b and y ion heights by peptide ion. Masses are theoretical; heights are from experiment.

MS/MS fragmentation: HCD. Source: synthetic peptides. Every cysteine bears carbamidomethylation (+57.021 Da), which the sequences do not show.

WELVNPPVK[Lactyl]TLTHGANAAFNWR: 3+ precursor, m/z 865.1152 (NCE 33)
1) 175.1190 | 12 (y1)
2) 316.1292 | 59 (b2)
3) 429.2133 | 23 (b3)
4) 475.2356 | 3 (y8(2+))
5) 475.2412 | 3 (y3)
6) 528.2817 | 4 (b4)
7) 572.2758 | 3 (y10(2+))
8) 622.3096 | 4 (y4)
9) 622.7996 | 2 (y11(2+))
10) 642.3246 | 2 (b5)
11) 679.3416 | 1 (y12(2+))
12) 693.3467 | 5 (y5)
13) 729.8655 | 4 (y13(2+))
14) 764.3839 | 2 (y6)
15) 829.9235 | 8 (y14(2+))
16) 878.4268 | 4 (y7)
17) 879.4577 | 4 (y15(2+))
18) 927.9841 | 27 (y16(2+))
19) 949.4639 | 3 (y8)
20) 976.5105 | 100 (y17(2+))
21) 1006.4854 | 31 (y9)
22) 1033.5320 | 8 (y18(2+))
23) 1143.5443 | 25 (y10)
24) 1244.5919 | 20 (y11)
25) 1357.6760 | 12 (y12)
26) 1458.7236 | 17 (y13)
27) 1658.8397 | 6 (y14)
28) 1757.9082 | 5 (y15)
29) 1854.9609 | 6 (y16)

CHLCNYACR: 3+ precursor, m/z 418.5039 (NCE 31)
1) 168.0784 | 3 (y2(2+))
2) 175.1190 | 45 (y1)
3) 203.5970 | 1 (y3(2+))
4) 285.1287 | 11 (y4(2+))
5) 286.1094 | 6 (b4(2+))
6) 298.0968 | 34 (b2)
7) 335.1496 | 74 (y2)
8) 406.1867 | 100 (y3)
9) 411.1809 | 34 (b3)
10) 424.6625 | 1 (b6(2+))
11) 540.1964 | 1 (b8(2+))
12) 569.2501 | 20 (y4)
13) 571.2115 | 18 (b4)
14) 683.2930 | 8 (y5)
15) 685.2545 | 24 (b5)
16) 848.3178 | 4 (b6)

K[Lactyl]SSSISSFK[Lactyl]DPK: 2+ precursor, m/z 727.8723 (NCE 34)
1) 147.1128 | 9 (y1)
2) 244.1656 | 100 (y2)
3) 288.1554 | 49 (b2)
4) 359.1925 | 13 (y3)
5) 375.1874 | 32 (b3)
6) 462.2195 | 9 (b4)
7) 559.3086 | 13 (y4)
8) 575.3035 | 2 (b5)
9) 662.3356 | 1 (b6)
10) 706.3770 | 11 (y5)
11) 793.4091 | 19 (y6)
12) 880.4411 | 70 (y7)
13) 896.4360 | 1 (b8)
14) 993.5251 | 20 (y8)
15) 1080.5571 | 23 (y9)
16) 1167.5892 | 50 (y10)
17) 1211.5790 | 1 (b10)
18) 1254.6212 | 29 (y11)